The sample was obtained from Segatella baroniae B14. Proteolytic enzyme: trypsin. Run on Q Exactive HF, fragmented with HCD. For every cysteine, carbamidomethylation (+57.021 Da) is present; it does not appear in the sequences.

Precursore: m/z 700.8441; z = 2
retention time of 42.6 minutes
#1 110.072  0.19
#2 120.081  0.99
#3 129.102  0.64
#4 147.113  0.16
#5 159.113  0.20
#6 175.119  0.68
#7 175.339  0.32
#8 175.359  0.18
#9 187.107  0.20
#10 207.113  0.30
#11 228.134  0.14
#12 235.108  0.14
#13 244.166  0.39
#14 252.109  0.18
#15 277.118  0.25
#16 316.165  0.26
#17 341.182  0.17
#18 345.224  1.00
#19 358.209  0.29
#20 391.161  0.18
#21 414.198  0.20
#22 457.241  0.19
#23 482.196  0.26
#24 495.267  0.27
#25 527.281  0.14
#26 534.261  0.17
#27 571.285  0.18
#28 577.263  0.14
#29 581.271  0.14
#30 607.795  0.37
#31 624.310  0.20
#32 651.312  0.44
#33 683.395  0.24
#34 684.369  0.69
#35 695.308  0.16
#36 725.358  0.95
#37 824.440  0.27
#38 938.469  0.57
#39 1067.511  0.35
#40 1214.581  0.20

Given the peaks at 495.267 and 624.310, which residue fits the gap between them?
It works out to 129.043, which fits glutamate (E) (residue mass 129.043).

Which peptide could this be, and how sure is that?
VSFENVTEHNPK (near certain)

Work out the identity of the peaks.
110.072: imm(H), 120.081: imm(F), 129.102: y1-H2O, 147.113: y1, 159.113: a2, 187.107: b2, 207.113: internal-SF-CO, 235.108: internal-SF, 244.166: y2, 252.109: internal-HN, 277.118: internal-FE, 316.165: b3-H2O, 341.182: y3-NH3, 358.209: y3, 391.161: internal-FEN, 482.196: internal-TEHN, 495.267: y4, 534.261: y9^2, 577.263: b5, 607.795: y10^2, 624.310: y5, 651.312: y11^2, 725.358: y6, 938.469: y8, 1067.511: y9, 1214.581: y10